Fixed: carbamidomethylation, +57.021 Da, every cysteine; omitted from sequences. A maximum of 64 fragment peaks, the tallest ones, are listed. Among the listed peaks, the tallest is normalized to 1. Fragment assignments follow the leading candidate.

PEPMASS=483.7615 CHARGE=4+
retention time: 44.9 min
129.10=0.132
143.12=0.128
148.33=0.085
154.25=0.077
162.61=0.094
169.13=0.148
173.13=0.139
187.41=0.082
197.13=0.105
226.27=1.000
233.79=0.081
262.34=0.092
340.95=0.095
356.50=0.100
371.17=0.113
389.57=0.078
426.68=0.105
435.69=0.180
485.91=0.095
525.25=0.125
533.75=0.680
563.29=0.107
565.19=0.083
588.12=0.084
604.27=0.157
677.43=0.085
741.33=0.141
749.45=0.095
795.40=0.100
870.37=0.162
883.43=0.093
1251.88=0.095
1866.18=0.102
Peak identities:
533.75  y10(2+)
435.69  y8(2+)
870.37  y8
604.27  y6
741.33  y7
371.17  y7(2+)
426.68  y8-18(2+)
Best hit: LKEPVVTVPVEHGGEEGR (60%); alternatively something unlisted (40%)

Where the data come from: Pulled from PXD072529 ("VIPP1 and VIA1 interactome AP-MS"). Organisms in this study: Synechocystis sp. PCC 6803 and Chlamydomonas reinhardtii. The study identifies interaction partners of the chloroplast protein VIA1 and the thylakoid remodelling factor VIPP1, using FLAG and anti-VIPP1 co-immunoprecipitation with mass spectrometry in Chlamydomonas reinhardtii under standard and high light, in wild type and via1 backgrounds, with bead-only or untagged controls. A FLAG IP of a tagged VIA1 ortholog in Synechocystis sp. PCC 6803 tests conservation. The digestion used trypsin. How were the ions fragmented? By HCD.